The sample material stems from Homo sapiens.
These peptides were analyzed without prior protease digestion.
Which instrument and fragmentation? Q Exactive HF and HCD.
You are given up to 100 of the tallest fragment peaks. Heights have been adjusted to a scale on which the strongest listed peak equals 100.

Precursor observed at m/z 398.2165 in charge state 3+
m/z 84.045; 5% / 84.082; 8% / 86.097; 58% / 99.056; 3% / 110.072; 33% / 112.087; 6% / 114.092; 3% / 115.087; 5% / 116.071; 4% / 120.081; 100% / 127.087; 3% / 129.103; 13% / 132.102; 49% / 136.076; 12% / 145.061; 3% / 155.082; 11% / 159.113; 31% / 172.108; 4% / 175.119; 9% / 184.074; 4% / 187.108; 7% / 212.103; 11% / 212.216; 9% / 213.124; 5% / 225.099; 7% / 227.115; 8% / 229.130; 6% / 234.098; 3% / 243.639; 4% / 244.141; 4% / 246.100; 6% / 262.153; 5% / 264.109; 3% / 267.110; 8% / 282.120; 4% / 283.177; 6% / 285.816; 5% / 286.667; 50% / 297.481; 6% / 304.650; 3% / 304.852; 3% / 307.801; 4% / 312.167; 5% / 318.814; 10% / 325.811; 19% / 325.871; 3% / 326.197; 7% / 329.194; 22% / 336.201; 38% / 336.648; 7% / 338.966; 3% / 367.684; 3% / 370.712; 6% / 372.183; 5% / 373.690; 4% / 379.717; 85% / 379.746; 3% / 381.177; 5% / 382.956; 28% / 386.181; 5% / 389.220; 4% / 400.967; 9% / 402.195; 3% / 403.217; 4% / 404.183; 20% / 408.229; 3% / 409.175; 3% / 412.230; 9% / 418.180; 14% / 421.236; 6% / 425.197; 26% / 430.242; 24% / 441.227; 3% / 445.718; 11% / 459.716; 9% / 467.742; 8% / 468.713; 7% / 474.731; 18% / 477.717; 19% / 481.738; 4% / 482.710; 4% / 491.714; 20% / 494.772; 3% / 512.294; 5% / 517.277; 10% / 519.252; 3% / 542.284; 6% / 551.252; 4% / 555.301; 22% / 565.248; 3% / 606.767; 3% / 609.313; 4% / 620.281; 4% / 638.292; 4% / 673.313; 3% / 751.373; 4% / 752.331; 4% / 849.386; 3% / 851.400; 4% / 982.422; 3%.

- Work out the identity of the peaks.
  m/z 132.102: y1 +L
m/z 267.110: b2 +HE
m/z 638.292: b5 +QKD
m/z 751.373: b6 +I
m/z 481.738: b9 2+ +PGG
m/z 114.092: y1-H2O
m/z 620.281: b5-H2O
m/z 367.684: b6-NH3 2+
m/z 84.045: immonium E-H2O
m/z 84.082: immonium K-NH3
m/z 86.097: immonium L/I
m/z 110.072: immonium H

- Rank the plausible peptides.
  HEQKDIPGGVL
Certainty: 90%

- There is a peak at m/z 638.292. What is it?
  It is b5 at m/z 638.292: the first 5 residues (HEQKD), charge 1+.

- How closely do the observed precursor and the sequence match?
  The m/z calculates to 398.2155, so the error is +2.4 ppm.